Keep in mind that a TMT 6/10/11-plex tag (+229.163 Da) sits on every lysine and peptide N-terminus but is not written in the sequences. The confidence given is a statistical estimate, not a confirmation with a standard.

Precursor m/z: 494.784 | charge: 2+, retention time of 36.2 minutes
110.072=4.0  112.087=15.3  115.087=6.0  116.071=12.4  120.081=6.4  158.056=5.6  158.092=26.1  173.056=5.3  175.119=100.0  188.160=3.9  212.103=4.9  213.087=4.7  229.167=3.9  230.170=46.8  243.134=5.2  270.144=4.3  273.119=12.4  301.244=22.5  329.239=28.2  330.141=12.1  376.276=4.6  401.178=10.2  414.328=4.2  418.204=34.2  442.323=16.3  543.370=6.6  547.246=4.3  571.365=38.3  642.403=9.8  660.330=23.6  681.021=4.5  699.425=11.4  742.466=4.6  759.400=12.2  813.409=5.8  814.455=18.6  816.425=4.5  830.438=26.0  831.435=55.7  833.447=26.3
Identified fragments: {"175.119": "y1", "418.204": "y4", "547.246": "y5", "660.330": "y6", "329.239": "b1", "442.323": "b2", "571.365": "b3", "642.403": "b4", "699.425": "b5", "814.455": "b6", "158.092": "y1-NH3", "273.119": "y2-NH3", "330.141": "y3-NH3", "401.178": "y4-NH3", "301.244": "a1", "414.328": "a2", "543.370": "a3", "173.056": "GD internal", "243.134": "LE internal", "112.087": "R-NH3 immonium", "230.170": "cleaved tag"}
Matches:
* VLEAGDR - 0.99
Calculated mass: 987.5552 Da
Matched intensity: 69%
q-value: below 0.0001
Species: Equus caballus
Measured neutral mass: 987.553 Da

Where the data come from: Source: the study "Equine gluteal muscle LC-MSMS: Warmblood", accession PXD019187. Sampled organism(s): Equus caballus. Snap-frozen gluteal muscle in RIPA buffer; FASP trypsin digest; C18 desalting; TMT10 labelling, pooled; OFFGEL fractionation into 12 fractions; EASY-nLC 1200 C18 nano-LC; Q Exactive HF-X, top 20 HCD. Experimental condition: strain: Warmblood; material: gluteus medius muscle; mixed groups: myofibrillar myopathy and control horses in one TMT10 set; extract: RIPA buffer protein extract, tryptic peptides. Protein digestion was performed with trypsin.